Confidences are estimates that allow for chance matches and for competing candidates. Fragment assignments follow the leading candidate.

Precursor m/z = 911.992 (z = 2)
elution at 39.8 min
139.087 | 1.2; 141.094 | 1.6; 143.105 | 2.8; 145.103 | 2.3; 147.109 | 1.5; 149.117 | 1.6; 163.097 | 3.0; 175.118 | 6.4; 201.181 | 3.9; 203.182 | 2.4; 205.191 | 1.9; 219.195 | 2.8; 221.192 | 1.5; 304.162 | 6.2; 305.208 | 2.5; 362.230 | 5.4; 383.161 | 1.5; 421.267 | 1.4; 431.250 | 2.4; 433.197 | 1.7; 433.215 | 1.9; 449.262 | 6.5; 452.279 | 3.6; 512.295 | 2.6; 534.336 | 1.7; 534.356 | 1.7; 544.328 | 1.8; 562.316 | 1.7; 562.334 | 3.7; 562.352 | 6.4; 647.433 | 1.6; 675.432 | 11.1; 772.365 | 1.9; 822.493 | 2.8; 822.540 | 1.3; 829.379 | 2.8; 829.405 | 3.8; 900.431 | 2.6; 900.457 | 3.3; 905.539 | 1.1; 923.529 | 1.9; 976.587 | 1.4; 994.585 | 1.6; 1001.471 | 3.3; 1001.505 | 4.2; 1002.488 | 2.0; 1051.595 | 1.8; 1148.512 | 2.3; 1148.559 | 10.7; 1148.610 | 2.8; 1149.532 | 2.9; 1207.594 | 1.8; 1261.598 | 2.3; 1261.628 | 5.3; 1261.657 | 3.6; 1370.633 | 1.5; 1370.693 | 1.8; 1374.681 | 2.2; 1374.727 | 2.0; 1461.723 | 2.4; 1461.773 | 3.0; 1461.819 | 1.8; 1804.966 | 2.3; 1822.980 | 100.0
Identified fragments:
175.118 → y1
304.162 → y2
433.197 → y3
829.405 → y7
900.431 → y8
1001.505 → y9
1148.559 → y10
1261.628 → y11
1374.727 → y12
1461.773 → y13
362.230 → b1
449.262 → b2
562.352 → b3
675.432 → b4
822.493 → b5
994.585 → b7
1051.595 → b8
431.250 → b2-H2O
905.539 → b6-H2O
976.587 → b7-H2O
421.267 → a2
534.356 → a3
647.433 → a4
1822.980 → precursor
Sequences that fit:
1. (+304.21)-GSLLFTAGPLEEER	99%
Modifications: an iTRAQ 8-plex tag on the N-terminus
Molecular formula: C74[13C]7H131N20[15N]O26
Bond coverage: 11 of 13
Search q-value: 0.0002
Observed mass: 1821.969 Da

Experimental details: Taxonomy: Felis catus. Enzymatic digestion was performed using trypsin. For these measurements the instrument was TripleTOF 5600.